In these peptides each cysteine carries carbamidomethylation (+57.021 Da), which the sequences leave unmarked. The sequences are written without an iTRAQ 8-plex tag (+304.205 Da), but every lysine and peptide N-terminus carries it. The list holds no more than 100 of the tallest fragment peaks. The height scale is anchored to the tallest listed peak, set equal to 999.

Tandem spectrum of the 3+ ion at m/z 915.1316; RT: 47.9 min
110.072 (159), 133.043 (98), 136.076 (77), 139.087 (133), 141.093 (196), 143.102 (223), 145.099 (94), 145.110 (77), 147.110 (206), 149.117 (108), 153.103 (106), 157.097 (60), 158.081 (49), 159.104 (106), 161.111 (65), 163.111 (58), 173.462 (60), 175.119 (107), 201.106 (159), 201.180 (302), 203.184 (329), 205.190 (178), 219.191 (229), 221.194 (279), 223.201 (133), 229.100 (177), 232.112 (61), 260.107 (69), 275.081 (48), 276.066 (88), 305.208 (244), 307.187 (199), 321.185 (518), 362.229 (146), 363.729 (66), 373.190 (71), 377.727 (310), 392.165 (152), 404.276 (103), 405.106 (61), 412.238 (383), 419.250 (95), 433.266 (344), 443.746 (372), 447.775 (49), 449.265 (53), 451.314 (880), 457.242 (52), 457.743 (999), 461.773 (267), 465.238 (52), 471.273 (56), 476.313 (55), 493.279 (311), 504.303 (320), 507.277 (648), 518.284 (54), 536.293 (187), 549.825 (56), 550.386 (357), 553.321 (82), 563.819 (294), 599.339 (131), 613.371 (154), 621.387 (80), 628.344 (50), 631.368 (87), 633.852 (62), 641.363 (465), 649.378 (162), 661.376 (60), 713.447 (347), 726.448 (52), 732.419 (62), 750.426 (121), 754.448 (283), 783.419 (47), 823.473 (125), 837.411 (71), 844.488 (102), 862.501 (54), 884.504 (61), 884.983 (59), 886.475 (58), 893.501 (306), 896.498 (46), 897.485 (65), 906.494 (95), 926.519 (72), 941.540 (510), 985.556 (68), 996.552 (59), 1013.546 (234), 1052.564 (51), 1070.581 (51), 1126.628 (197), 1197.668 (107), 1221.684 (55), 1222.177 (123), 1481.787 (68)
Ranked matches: {"QAHLCVLASNCDEPMYVK": 0.99}
PTMs: only the fixed ones; Formula: C104[13C]14H191N31[15N]2O35S3; Calculated mass: 2742.3753 Da; Matched intensity: 53%; Cleavages seen: 14 of 17; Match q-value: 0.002; Source protein: Small ribosomal subunit protein eS12 (RPS12, P46405); Residues: 46-63; Measured neutral mass: 2742.373 Da; Order not shown by the fragments: S9-D12
Annotated peaks:
110.072 imm. H
133.043 imm. C(cam)
136.076 imm. Y
201.106 internal PM-CO
229.100 internal PM
232.112 internal CV-CO
260.107 internal CV
275.081 internal NC
276.066 internal CD
321.185 b3++
373.190 internal LCV
377.727 b4++
392.165 internal PMY
405.106 internal CDE
433.266 b1
451.314 y1
457.743 b5++
471.273 y5++
476.313 a2
504.303 b2
507.277 b6++
550.386 y2
563.819 b7++
599.339 b8++
613.371 a3
633.852 b9-H2O++
641.363 b3
713.447 y3
726.448 a4
754.448 b4
837.411 b12++
844.488 y4
941.540 y5
985.556 a6
1013.546 b6
1052.564 y6-H2O
1070.581 y6
1126.628 b7
1197.668 b8

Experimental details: The sample under study is from Sus scrofa domesticus. Sample conditions: run type: fraction series; strain: Duroc x Landrace x Large White crossbred; material: longissimus dorsi skeletal muscle; multiplexed diets: control (1.31% lysine), lysine deficiency (0.83% lysine), lysine rescue, pooled reference; fraction: 14. Digestion protease: trypsin. Fragmentation: HCD; instrument: Orbitrap Fusion.